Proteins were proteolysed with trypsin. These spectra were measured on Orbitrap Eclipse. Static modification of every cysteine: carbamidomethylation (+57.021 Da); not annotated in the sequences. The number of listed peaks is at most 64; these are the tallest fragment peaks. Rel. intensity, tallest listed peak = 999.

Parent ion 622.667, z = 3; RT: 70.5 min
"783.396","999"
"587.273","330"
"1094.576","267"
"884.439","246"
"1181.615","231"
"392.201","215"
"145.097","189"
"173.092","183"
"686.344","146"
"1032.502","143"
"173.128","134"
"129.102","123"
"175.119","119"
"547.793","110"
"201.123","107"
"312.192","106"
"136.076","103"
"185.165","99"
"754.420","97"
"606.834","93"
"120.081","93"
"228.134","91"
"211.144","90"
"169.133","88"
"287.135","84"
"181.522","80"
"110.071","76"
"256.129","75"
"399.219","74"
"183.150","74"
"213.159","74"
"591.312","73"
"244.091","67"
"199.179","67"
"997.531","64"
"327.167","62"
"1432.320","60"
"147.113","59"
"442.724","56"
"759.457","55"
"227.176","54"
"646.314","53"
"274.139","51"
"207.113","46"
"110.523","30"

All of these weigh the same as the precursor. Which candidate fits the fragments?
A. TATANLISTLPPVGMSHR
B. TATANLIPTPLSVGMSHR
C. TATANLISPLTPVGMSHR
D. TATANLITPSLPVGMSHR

C, which is TATANLISPLTPVGMSHR. Matching the b and y ions to the spectrum gives 11 for A, 7 for B, 14 for C and 9 for D.

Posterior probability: 0.99
Assignments:
* 110.071 = immonium H
* 145.097 = a2
* 173.092 = b2
* 173.128 = int(IS-CO)
* 175.119 = y1
* 183.150 = int(PL-CO)
* 199.179 = int(LI-CO)
* 201.123 = int(IS)
* 211.144 = int(PL)
* 227.176 = int(LI)
* 228.134 = int(NL)
* 256.129 = b3-H2O
* 274.139 = b3
* 287.135 = int(TAN)
* 312.192 = int(PLT)
* 327.167 = b4-H2O
* 392.201 = y7++
* 442.724 = y8++
* 547.793 = y10++
* 587.273 = y5
* 591.312 = y11++
* 686.344 = y6
* 754.420 = b8-H2O
* 783.396 = y7
* 884.439 = y8
* 997.531 = y9
* 1094.576 = y10
* 1181.615 = y11